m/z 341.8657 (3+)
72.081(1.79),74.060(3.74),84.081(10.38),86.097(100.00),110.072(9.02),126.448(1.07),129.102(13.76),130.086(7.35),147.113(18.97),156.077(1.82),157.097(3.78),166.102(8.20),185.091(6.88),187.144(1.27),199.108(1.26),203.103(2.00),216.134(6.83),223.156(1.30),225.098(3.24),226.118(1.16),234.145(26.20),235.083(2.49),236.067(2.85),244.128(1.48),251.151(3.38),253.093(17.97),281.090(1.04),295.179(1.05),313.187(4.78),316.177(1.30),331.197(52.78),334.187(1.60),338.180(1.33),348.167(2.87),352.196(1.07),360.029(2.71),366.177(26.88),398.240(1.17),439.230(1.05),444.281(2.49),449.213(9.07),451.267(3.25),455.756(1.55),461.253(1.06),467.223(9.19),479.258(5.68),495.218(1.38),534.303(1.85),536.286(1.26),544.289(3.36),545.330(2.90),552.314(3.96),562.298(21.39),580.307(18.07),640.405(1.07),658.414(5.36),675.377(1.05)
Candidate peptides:
- IDHITIPSK | confident
Modified residues: none | Elemental formula: C46H78N12O14 | Precursor mass error: -0.8 ppm | Share of listed intensity explained: 91% | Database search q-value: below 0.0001 | Observed mass: 1022.575 Da
Peaks accounted for:
72.081(1.79) (?),74.060(3.74) (y1^2),84.081(10.38) (imm. K-NH3),86.097(100.00) (imm. L/I),110.072(9.02) (imm. H),126.448(1.07) (?),129.102(13.76) (y1-H2O),130.086(7.35) (y1-NH3),147.113(18.97) (y1),156.077(1.82) (?),157.097(3.78) (y3-H2O^2),166.102(8.20) (y3^2),185.091(6.88) (int. PS),187.144(1.27) (?),199.108(1.26) (?),203.103(2.00) (?),216.134(6.83) (y2-H2O),223.156(1.30) (int. HI-CO),225.098(3.24) (int. DH-CO),226.118(1.16) (?),234.145(26.20) (y2),235.083(2.49) (?),236.067(2.85) (?),244.128(1.48) (?),251.151(3.38) (int. HI),253.093(17.97) (int. DH),281.090(1.04) (?),295.179(1.05) (?),313.187(4.78) (y3-H2O),316.177(1.30) (?),331.197(52.78) (y3),334.187(1.60) (int. HIT-H2O),338.180(1.33) (a3),348.167(2.87) (b3-H2O),352.196(1.07) (int. HIT),360.029(2.71) (?),366.177(26.88) (b3),398.240(1.17) (y7^2),439.230(1.05) (?),444.281(2.49) (y4),449.213(9.07) (?),451.267(3.25) (a4),455.756(1.55) (y8^2),461.253(1.06) (b4-H2O),467.223(9.19) (int. DHIT),479.258(5.68) (b4),495.218(1.38) (?),534.303(1.85) (?),536.286(1.26) (?),544.289(3.36) (?),545.330(2.90) (y5),552.314(3.96) (a5),562.298(21.39) (b5-H2O),580.307(18.07) (b5),640.405(1.07) (y6-H2O),658.414(5.36) (y6),675.377(1.05) (b6-H2O)

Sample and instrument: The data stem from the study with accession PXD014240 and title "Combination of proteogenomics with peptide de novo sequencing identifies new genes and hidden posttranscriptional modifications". The material is from Sordaria macrospora. Recorded for this sample: strain: R19027 (wild type); genotype: wild type; genome: PRJNA391581; material: mycelium; time: 7 days; medium: BMM liquid medium; method: trypsin digestion, pH 8. Digestion: trypsin.